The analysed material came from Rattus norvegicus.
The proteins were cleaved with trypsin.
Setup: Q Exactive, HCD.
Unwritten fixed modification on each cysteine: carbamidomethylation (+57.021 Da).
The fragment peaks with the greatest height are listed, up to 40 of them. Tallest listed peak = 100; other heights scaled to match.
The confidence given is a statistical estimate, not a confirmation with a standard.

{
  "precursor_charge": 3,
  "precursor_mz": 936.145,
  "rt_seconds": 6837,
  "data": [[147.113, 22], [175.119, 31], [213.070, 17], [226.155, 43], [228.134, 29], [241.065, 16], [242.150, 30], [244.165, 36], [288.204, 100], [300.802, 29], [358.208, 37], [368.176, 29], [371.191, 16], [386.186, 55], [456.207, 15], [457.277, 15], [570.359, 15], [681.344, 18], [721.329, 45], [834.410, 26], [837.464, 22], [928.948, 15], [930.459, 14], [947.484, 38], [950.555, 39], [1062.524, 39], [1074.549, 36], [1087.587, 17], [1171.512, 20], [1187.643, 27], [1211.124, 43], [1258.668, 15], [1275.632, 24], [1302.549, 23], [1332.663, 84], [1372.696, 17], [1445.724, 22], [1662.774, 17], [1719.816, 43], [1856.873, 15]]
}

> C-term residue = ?
Arginine [R].

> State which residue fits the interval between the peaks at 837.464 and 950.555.
For a gap of 113.091, the match is leucine or isoleucine (L/I), with residue mass 113.084.

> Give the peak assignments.
288.204 y2, 1332.663 y13, 386.186 b3, 721.329 y6, 226.155 int. PK, 1211.124 y24(2+), 1719.816 y17, 1062.524 y9, 950.555 b9, 947.484 y8, 175.119 y1, 228.134 int. IGG, 368.176 b3-H2O, 834.410 y7, 1275.632 y12, 837.464 b8, 1445.724 y14, 681.344 b13(2+), 1662.774 y16, 928.948 y18(2+), 1856.873 y18, 930.459 b19(2+)

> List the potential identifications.
1) CPKPVIAAIHGGCIGGGVDLISACDIR | 99%

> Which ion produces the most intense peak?
m/z 288.204 is due to y2, that is, the last 2 residues (IR), charge 1+.

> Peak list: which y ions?
y1, y2, y6, y7, y8, y9, y12, y13, y14, y16, y17, y18 and y24.

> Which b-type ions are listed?
b3, b8, b9, b13 and b19.

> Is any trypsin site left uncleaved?
No missed sites.